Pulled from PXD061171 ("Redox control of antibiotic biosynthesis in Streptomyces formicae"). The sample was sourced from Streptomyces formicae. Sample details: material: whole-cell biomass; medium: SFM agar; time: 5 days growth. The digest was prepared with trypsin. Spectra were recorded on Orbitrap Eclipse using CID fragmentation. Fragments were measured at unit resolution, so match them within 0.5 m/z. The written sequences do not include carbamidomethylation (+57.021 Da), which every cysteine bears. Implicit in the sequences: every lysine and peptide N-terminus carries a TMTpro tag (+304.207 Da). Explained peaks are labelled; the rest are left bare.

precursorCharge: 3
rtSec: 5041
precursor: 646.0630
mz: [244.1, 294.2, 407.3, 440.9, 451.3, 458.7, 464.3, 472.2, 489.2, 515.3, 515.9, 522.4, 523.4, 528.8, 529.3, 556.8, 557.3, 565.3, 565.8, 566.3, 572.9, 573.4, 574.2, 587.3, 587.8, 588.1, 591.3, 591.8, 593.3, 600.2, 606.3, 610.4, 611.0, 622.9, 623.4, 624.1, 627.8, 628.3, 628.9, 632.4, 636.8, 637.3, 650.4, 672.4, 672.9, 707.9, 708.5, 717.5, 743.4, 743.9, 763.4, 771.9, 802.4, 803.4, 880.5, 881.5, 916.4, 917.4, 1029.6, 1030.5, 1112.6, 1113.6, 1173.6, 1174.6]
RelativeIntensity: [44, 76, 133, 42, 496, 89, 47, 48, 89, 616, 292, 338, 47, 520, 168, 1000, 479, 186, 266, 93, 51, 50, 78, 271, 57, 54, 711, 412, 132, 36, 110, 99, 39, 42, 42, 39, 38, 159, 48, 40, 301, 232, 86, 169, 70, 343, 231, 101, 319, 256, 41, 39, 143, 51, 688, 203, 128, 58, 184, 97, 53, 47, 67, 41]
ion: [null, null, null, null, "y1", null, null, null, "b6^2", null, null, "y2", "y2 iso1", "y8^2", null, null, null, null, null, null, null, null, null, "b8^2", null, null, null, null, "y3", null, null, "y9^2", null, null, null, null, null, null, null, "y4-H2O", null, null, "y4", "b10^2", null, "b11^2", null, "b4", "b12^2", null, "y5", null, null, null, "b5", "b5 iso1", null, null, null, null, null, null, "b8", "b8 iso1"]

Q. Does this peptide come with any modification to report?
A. No reportable modification.

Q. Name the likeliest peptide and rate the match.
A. AELVYPPVIGAAK [almost certain, 99%]

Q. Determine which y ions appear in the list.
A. y1, y2, y3, y4, y5, y8 and y9.